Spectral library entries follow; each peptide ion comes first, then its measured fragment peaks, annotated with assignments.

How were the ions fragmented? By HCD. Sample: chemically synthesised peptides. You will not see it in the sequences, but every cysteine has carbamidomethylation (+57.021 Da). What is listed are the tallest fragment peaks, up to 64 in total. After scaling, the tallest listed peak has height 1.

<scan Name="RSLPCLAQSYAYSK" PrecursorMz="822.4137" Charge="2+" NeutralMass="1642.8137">
<mass>129.102 130.086 136.076 147.113 157.108 216.134 234.145 235.108 244.140 251.103 322.140 329.230 357.224 372.878 379.198 391.200 397.208 399.717 463.749 468.245 498.257 507.262 565.793 574.797 579.789 588.795 614.310 615.807 624.314 631.310 699.397 705.841 718.340 727.390 740.362 749.360 776.912 789.895 792.895 798.432 800.391 804.403 804.906 807.420 812.882 813.411 813.907 815.834 829.079 846.394 917.438 926.487 995.517 1013.521 1030.524 1148.593 1176.581 1219.637 1247.621 1287.609 1382.682 1410.683 1497.711 1515.739</mass>
<i>0.15 0.04 0.25 0.20 0.03 0.11 0.67 0.03 0.03 0.04 0.04 0.03 0.19 0.04 0.03 0.03 0.43 0.03 0.04 0.28 0.10 0.13 0.05 0.07 0.21 0.05 0.06 0.05 0.38 0.10 0.03 0.10 0.17 0.17 0.03 0.14 0.05 0.19 0.05 0.19 0.03 0.03 0.06 0.07 0.04 0.82 1.00 0.03 0.03 0.10 0.08 0.25 0.03 0.16 0.03 0.06 0.24 0.07 0.58 0.18 0.07 0.50 0.18 0.08</i>
<annotation>"y(1)-H2O" "y(1)-NH3" "imm Y" "y(1)" "" "y(2)-H2O" "y(2)" "YA internal" "b(2)" "SY internal" "SYA internal" "a(3)" "b(3)" "" "y(3)-H2O" "b(7)-NH3^2" "y(3)" "b(7)^2" "b(8)^2" "y(4)" "b(9)-H2O^2" "b(9)^2" "" "" "b(10)-H2O^2" "b(10)^2" "b(5)" "b(11)-NH3^2" "b(11)^2" "y(5)" "a(6)" "b(12)^2" "y(6)" "b(6)" "b(13)-H2O^2" "b(13)^2" "" "" "" "b(7)" "" "" "" "" "" "precursor-H2O^2" "precursor-NH3^2" "" "" "y(7)" "y(8)" "b(8)" "b(9)-H2O" "b(9)" "y(9)" "a(10)" "b(10)" "" "b(11)" "y(11)" "y(12)-H2O" "b(12)" "b(13)" ""</annotation>
</scan>
Probability: 99%

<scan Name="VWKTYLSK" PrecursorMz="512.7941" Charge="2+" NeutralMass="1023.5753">
<mass>127.086 129.102 130.065 130.086 132.081 147.113 159.092 187.086 216.134 234.144 241.132 258.160 265.118 286.154 298.154 315.180 347.228 361.709 370.221 378.202 414.250 440.750 454.254 454.748 463.260 480.259 495.279 503.254 503.791 506.298 510.292 515.295 593.328 611.339 678.358 692.373 721.425 739.433 779.404 791.440 792.453 878.474 896.475 907.503 925.513</mass>
<i>0.24 0.15 0.01 0.02 0.03 0.08 0.04 0.11 0.02 0.10 0.02 0.33 0.01 0.39 0.03 0.04 0.04 0.01 0.07 0.01 0.02 0.03 0.04 0.06 0.60 0.01 0.02 0.01 0.14 0.03 0.06 0.03 0.05 0.35 0.01 0.01 0.06 1.00 0.01 0.04 0.01 0.03 0.01 0.02 0.19</i>
<annotation>"" "y(1)-H2O" "" "y(1)-NH3" "" "y(1)" "imm W" "" "y(2)-H2O" "y(2)" "" "a(2)" "TY internal" "b(2)" "" "WK internal" "y(3)" "y(6)-NH3^2" "y(6)^2" "TYL internal" "b(3)" "" "y(7)-H2O^2" "y(7)-NH3^2" "y(7)^2" "" "" "" "precursor-H2O^2" "KTYL internal" "y(4)" "b(4)" "y(5)-H2O" "y(5)" "b(5)" "" "y(6)-H2O" "y(6)" "" "b(6)" "" "b(7)" "" "y(7)-H2O" "y(7)"</annotation>
</scan>
Probability: 99%